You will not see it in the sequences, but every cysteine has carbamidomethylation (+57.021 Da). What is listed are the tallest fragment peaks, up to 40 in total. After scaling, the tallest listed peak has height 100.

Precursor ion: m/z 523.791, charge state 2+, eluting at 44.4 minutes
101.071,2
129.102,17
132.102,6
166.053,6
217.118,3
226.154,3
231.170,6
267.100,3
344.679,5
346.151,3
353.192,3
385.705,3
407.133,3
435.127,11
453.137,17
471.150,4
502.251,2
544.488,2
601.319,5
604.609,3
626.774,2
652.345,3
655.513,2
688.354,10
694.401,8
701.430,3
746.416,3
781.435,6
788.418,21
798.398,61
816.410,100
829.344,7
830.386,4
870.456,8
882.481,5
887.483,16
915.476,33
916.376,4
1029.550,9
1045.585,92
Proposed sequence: (pyro)-QPHRVSQVL, very high, 99%
PTMs: cyclisation to pyroglutamate on the N-terminus
Share of listed intensity explained: 54%
Bonds covered: 6 of 8
From protein: Rap guanine nucleotide exchange factor 6 (RAPGEF6, Q8TEU7)
Residues: 1174-1182
Precursor neutral mass: 1045.567 Da
Stretches of unproven order: Q1-H3
Assignments: 816.410 -> b7; 798.398 -> b7-H2O; 915.476 -> b8; 788.418 -> a7; 887.483 -> a8; 688.354 -> b6; 132.102 -> y1; 231.170 -> y2; 601.319 -> b5; 344.679 -> b6++; 701.430 -> y6; 346.151 -> b3; 502.251 -> b4; 101.071 -> imm. Q

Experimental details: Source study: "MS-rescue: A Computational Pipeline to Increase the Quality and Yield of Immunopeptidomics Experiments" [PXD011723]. The sample was taken from Homo sapiens. These peptides were analyzed without prior protease digestion. The instrument was Orbitrap Fusion Lumos.